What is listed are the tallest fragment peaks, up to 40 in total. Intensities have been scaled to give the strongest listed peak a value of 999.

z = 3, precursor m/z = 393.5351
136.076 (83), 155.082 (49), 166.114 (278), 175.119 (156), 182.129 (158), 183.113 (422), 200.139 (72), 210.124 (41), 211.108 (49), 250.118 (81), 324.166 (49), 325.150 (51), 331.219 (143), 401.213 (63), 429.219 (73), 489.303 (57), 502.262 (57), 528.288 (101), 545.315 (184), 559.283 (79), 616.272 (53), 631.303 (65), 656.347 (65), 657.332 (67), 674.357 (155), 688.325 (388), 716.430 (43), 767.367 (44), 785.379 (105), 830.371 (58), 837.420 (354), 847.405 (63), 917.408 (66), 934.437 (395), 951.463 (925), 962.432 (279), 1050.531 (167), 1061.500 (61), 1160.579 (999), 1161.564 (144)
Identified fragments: y1 +R = 175.119 | y2 +R = 331.219 | y2^2 = 166.114 | y4 +VD = 545.315 | y5 +E = 674.357 | y6 +Y = 837.420 | y7 +N = 951.463 | y8 +V = 1050.531 | y3-NH3 = 429.219 | y4-NH3 = 528.288 | y5-H2O = 656.347 | y5-NH3 = 657.332 | y7-NH3 = 934.437 | b2-H2O = 210.124 | b2-NH3 = 211.108 | b3-H2O = 324.166 | b3-NH3 = 325.150 | b5-H2O = 616.272 | b7-H2O = 830.371 | a2 = 200.139 | Imm-Y = 136.076
Top hit: QVNYEVDRR
Certainty: 0.99
Mods: none | Chemical formula: C49H79N17O17 | Theoretical neutral mass: 1177.5840 Da | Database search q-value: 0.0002 | From protein: Acetyl-CoA carboxylase 1 (ACACA, Q13085) | Protein positions: 1339-1347 | Species: Homo sapiens

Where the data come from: The sample derives from Homo sapiens. Experimental condition: strain: Jurkat T cells with Raji B cells; material: cell lysate; extract: Strep-Tactin affinity purification of PD-1 complexes. Digestion enzyme: trypsin. Acquisition was done on Orbitrap Fusion Lumos. Peaks come from MaxQuant's processed lists, in which most multiply charged fragments are given as 1+.